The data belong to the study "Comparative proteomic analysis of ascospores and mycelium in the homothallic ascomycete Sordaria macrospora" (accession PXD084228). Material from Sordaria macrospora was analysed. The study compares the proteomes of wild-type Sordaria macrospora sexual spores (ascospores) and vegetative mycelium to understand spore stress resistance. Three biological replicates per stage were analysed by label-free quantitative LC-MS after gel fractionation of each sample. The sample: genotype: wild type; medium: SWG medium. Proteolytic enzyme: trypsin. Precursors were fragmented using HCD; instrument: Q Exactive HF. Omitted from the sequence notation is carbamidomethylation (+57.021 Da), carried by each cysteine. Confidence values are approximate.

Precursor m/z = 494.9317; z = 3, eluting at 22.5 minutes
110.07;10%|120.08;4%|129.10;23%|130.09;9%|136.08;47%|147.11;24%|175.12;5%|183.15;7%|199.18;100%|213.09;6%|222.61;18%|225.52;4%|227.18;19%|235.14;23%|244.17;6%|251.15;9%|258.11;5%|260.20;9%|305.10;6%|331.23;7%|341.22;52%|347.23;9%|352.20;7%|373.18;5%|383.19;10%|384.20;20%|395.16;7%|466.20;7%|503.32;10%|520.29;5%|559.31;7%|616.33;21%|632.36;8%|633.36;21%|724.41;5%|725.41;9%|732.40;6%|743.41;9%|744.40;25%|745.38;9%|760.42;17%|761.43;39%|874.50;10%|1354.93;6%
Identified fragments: [(147.11, "y1+"), (129.10, "y1-H2O+"), (616.33, "y6+"), (110.07, "immonium H"), (251.15, "b2+"), (347.23, "y3+"), (130.09, "y1-NH3+"), (260.20, "y2+"), (745.38, "y7+"), (352.20, "b3+"), (559.31, "y5+"), (520.29, "b5-H2O+")]
Top hit: LHTVSVTEGPDSLK
How sure: 0.99
Modified residues: none
Formula: C64H107N17O23
Precursor mass error: +0.5 ppm
Bonds covered: 8 of 13
From protein: SMP-30/Gluconolactonase/LRE-like region domain-containing protein (SMACR_06488, A0A8S8ZM65)
Residues: 46-59
Organism: Sordaria macrospora
Precursor neutral mass: 1481.773 Da
Residues the ladder does not order: L1-H2, V4-T7, P10-D11